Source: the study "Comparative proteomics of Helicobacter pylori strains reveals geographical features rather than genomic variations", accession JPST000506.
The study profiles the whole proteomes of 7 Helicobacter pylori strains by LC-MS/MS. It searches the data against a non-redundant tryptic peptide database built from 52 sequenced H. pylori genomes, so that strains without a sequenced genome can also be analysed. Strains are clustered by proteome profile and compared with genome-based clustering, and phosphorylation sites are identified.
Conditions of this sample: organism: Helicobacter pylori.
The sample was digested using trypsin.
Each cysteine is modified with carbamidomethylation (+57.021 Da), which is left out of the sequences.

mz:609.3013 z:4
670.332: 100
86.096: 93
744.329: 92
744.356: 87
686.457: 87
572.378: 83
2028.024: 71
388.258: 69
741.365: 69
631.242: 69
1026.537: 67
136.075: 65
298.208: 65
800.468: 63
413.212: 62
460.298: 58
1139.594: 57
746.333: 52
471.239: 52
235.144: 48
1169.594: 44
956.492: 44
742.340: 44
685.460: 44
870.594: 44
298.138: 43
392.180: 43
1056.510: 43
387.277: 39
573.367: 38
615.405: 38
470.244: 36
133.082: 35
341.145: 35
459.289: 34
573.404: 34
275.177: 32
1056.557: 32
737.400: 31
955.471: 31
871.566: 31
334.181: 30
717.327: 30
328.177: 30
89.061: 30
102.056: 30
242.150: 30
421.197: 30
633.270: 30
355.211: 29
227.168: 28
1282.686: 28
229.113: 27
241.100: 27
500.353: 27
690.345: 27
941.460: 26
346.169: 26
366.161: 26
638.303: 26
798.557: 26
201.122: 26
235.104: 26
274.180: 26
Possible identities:
1. YVEYSLYYALIDSLAAEHSAR (very likely)
Elemental formula: C112H164N26O35
Error: -3.8 ppm
Bonds covered: 8 of 20
From protein: ATP synthase gamma chain (atpG, P56082)
Protein positions: 236-256
Taxon: Helicobacter pylori
Peak assignments: Imm-L/I 86.096 | Imm-E 102.056 | Imm-Y 136.075 | a(2) 235.144 | b(3) 392.180 | y(4) 470.244 | y(9)++ 471.239 | y(6) 670.332 | y(7) 741.365 | y(10) 1056.510 | y(11) 1169.594 | y(12) 1282.686
Further peaks fit a co-eluting peptide: SGSHFDLPIALLIALQK (3+), giving y(3) 388.258 | y(5) 572.378 | y(6) 685.460 | b(7) 744.329